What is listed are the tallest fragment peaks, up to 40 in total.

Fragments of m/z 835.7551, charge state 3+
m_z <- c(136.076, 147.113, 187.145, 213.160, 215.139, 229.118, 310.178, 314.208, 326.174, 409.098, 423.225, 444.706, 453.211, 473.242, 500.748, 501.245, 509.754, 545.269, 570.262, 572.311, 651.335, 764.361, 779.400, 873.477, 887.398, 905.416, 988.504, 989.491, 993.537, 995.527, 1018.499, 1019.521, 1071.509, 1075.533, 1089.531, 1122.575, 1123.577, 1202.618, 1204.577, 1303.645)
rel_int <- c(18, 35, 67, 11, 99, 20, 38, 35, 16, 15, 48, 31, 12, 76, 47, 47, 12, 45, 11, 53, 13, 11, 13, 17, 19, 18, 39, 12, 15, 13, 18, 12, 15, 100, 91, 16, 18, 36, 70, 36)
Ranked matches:
  PDLPM[+15.9949]SFTLAIVESDSTIVYYK (very high)
Mods: oxidation on M5 | Monoisotopic mass: 2504.2396 Da | Mass error: +1.5 ppm | Cleavages seen: 15 of 21 | Organism: Homo sapiens
Peaks accounted for: 136.076 -> imm(Y); 147.113 -> y(1); 187.145 -> internal TL-CO; 213.160 -> internal IV; 215.139 -> internal TL; 229.118 -> internal DL; 310.178 -> y(2); 314.208 -> internal TIV; 326.174 -> b(3); 423.225 -> b(4); 473.242 -> y(3); 570.262 -> b(5); 572.311 -> y(4); 873.477 -> y(7); 887.398 -> b(8)-H2O; 905.416 -> b(8); 988.504 -> y(8); 1018.499 -> b(9); 1071.509 -> b(10)-H2O; 1075.533 -> y(9); 1089.531 -> b(10); 1202.618 -> b(11); 1204.577 -> y(10); 1303.645 -> y(11)

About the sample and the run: Biological source: Homo sapiens. Peptide fragmentation: HCD.